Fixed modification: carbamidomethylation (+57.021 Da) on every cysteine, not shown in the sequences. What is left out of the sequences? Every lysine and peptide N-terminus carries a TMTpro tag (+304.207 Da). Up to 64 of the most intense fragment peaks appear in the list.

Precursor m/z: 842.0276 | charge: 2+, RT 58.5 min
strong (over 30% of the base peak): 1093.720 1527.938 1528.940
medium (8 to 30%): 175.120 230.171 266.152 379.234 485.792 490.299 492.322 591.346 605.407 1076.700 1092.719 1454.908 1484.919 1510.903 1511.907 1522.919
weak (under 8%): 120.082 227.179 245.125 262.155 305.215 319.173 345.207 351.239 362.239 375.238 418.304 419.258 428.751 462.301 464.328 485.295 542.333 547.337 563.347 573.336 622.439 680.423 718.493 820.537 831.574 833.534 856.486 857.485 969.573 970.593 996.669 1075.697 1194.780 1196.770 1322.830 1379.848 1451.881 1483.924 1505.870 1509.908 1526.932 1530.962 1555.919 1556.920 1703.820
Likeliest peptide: GGATPPALLLLLSR (prob. 90%)
Modifications: only the fixed ones; Calculated monoisotopic mass: 1682.0415 Da; Precursor error: -0.5 ppm; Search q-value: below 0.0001; Protein: Vacuolar protein sorting-associated protein 51 homolog (Vps51, Q3UVL4); Observed mass: 1682.041 Da; Residues whose order the peaks leave open: P5-A7
Fragment ions:
175.120  y1
245.125  y2-NH3
262.155  y2
266.152  internal PPA
305.215  intact tag
362.239  b1
375.238  y3
379.234  internal PPAL
419.258  b2
462.301  a3
490.299  b3
492.322  internal PPALL
563.347  a4
573.336  b4-H2O
591.346  b4
605.407  internal PPALLL
856.486  b7
857.485  b7 13C
969.573  b8
1075.697  y10-NH3
1092.719  y10

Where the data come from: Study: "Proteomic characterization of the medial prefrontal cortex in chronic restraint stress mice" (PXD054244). Sample source (organism): Mus musculus. Sample conditions: material: medial prefrontal cortex. Protease: trypsin. Instrument | Orbitrap Fusion Lumos.